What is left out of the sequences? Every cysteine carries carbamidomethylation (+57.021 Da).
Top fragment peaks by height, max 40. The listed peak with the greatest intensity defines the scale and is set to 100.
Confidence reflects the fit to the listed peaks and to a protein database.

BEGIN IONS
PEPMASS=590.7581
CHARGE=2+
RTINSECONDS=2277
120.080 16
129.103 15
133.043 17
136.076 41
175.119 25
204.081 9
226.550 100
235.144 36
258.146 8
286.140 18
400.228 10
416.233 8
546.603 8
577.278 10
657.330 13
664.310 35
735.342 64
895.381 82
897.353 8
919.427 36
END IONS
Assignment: DGLCASCLER, very high, 99%
Elemental formula: C45H77N15O18S2 | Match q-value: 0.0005 | Observed mass: 1179.502 Da | Residues whose order the peaks leave open: D1-L3, C7-E9
Identified fragments: y1+ at 175.119; y4+ at 577.278; y5+ at 664.310; y6+ at 735.342; y7+ at 895.381; b3+ at 286.140; a3+ at 258.146; immonium C(cam) at 133.043

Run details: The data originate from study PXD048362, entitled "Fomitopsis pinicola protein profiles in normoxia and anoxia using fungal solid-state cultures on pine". Source species: Fomitopsis pinicola. The protease here was trypsin. Instrument | Orbitrap Exploris 480.